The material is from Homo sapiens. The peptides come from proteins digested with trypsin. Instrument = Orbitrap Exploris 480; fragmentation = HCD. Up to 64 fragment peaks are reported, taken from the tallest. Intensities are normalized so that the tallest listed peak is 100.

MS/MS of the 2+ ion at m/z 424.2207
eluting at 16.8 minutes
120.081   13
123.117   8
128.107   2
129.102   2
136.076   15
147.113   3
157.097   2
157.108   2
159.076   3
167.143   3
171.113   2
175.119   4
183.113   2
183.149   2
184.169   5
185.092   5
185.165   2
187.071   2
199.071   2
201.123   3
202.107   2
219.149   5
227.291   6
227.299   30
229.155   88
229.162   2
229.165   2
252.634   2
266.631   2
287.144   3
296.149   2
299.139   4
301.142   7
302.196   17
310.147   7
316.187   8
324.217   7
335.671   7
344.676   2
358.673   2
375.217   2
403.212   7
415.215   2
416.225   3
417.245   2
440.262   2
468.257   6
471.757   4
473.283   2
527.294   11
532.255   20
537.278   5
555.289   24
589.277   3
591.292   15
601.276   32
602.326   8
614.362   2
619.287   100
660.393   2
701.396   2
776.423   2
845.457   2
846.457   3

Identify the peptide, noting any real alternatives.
{"RM(+15.99)VESPL": "90%"}

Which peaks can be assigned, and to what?
157.097: int SP-CO; 185.092: int SP; 229.155: y(2); 266.631: b(4)++; 301.142: b(5)-H2O++; 310.147: b(5)++; 316.187: y(3); 358.673: b(6)++; 375.217: a(3); 403.212: b(3); 415.215: parent-H2O++; 468.257: b(4)-CH4SO; 532.255: b(4); 555.289: b(5)-CH4SO; 591.292: a(5); 601.276: b(5)-H2O; 619.287: b(5)

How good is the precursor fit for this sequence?
Calc. m/z 424.2207, error -0.1 ppm.

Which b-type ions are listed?
b3, b4, b5 and b6.

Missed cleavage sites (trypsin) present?
1 missed: after R1.

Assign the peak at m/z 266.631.
The peak at m/z 266.631 is assigned to b(4)++, which represents the first 4 residues (RMVE), charge 2+.